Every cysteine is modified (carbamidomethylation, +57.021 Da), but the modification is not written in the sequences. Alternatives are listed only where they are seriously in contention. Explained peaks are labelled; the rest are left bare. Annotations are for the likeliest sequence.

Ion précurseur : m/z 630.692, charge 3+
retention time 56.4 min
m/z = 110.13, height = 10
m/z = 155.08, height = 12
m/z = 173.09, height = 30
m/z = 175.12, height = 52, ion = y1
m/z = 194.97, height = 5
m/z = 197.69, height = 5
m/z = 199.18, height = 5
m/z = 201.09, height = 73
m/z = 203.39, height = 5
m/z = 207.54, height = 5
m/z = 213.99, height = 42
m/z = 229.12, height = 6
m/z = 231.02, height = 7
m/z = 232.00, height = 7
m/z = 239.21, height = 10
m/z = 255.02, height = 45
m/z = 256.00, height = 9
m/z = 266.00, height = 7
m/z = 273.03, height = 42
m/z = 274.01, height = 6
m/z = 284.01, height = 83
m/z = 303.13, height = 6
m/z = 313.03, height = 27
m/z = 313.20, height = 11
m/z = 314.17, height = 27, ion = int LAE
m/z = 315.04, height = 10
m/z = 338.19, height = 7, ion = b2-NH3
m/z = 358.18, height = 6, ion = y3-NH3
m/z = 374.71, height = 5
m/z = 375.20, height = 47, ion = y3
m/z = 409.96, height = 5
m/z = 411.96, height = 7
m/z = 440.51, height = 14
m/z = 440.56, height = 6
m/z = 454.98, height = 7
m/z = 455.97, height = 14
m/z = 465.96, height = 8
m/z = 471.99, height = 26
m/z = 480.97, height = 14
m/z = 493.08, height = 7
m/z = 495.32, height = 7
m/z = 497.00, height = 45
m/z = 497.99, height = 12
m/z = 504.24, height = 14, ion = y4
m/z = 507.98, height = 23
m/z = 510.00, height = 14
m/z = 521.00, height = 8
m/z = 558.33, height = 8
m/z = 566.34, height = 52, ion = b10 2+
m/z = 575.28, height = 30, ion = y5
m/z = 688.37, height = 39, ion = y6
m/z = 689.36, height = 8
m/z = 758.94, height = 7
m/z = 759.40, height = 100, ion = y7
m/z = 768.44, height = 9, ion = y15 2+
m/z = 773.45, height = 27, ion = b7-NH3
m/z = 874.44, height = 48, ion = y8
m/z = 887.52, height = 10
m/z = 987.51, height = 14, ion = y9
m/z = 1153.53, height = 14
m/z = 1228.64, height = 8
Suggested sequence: [Acetyl]-RRPPLAGLLDALAEAER [0.99]
Modifications: acetylation on the N-terminus
Chemical formula: C82H140N26O25
Intensity explained: 39%
Bonds covered: 9 of 16
Source protein: Vimentin-type intermediate filament-associated coiled-coil protein (VMAC, Q2NL98)
Taxon: Homo sapiens
Observed mass: 1889.054 Da

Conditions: Derived from Homo sapiens. Proteins were cut into peptides with trypsin. Acquired with HCD fragmentation.